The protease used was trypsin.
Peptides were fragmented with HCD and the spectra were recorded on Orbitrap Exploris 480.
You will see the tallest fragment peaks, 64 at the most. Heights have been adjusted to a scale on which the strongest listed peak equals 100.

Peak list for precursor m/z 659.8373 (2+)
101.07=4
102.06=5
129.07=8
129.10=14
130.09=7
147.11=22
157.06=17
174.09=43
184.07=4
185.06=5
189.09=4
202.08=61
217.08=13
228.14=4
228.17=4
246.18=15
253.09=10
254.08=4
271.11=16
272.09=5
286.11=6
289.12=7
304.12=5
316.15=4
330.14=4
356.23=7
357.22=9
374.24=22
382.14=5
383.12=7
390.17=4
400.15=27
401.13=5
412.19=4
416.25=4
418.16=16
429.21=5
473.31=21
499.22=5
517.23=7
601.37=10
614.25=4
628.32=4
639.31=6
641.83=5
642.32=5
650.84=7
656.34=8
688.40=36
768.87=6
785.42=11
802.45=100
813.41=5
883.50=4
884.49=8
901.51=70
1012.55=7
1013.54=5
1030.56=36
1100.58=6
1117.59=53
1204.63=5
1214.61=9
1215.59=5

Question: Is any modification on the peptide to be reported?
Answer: None.

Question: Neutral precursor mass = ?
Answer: 1317.660 Da, from (m/z − 1.00728) × 2.

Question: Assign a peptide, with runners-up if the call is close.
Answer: NSSEVNSQVQVK (99%)

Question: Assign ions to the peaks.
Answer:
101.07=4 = Imm-Q
102.06=5 = Imm-E
129.07=8 = unassigned
129.10=14 = y1-H2O
130.09=7 = y1-NH3
147.11=22 = y1
157.06=17 = unassigned
174.09=43 = a2
184.07=4 = b2-H2O
185.06=5 = b2-NH3
189.09=4 = internal SE-CO
202.08=61 = b2
217.08=13 = internal SE
228.14=4 = internal QV
228.17=4 = y2-H2O
246.18=15 = y2
253.09=10 = unassigned
254.08=4 = unassigned
271.11=16 = b3-H2O
272.09=5 = b3-NH3
286.11=6 = internal SSE-H2O
289.12=7 = b3
304.12=5 = internal SSE
316.15=4 = internal SEV
330.14=4 = internal NSQ
356.23=7 = y3-H2O
357.22=9 = y3-NH3
374.24=22 = y3
382.14=5 = unassigned
383.12=7 = unassigned
390.17=4 = a4
400.15=27 = b4-H2O
401.13=5 = b4-NH3
412.19=4 = unassigned
416.25=4 = unassigned
418.16=16 = b4
429.21=5 = internal VNSQ
473.31=21 = y4
499.22=5 = b5-H2O
517.23=7 = b5
601.37=10 = y5
614.25=4 = unassigned
628.32=4 = unassigned
639.31=6 = unassigned
641.83=5 = unassigned
642.32=5 = unassigned
650.84=7 = p-H2O 2+
656.34=8 = unassigned
688.40=36 = y6
768.87=6 = unassigned
785.42=11 = y7-NH3
802.45=100 = y7
813.41=5 = unassigned
883.50=4 = y8-H2O
884.49=8 = y8-NH3
901.51=70 = y8
1012.55=7 = y9-H2O
1013.54=5 = y9-NH3
1030.56=36 = y9
1100.58=6 = unassigned
1117.59=53 = y10
1204.63=5 = y11
1214.61=9 = unassigned
1215.59=5 = unassigned

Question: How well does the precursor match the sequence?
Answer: The m/z should be 659.8335 in theory, so the error is +5.8 ppm.

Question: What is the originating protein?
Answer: ABC transporter substrate-binding protein (GFC01_14475, A0A6N7ITR2, Desulfofundulus thermobenzoicus), residues 177 to 188 (other genes whose proteins hold it: 1).

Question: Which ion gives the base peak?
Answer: The peak at m/z 802.45 comes from y7, that is, the last 7 residues (NSQVQVK), charge 1+.

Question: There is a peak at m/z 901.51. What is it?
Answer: m/z 901.51 is y8: the last 8 residues (VNSQVQVK), charge 1+.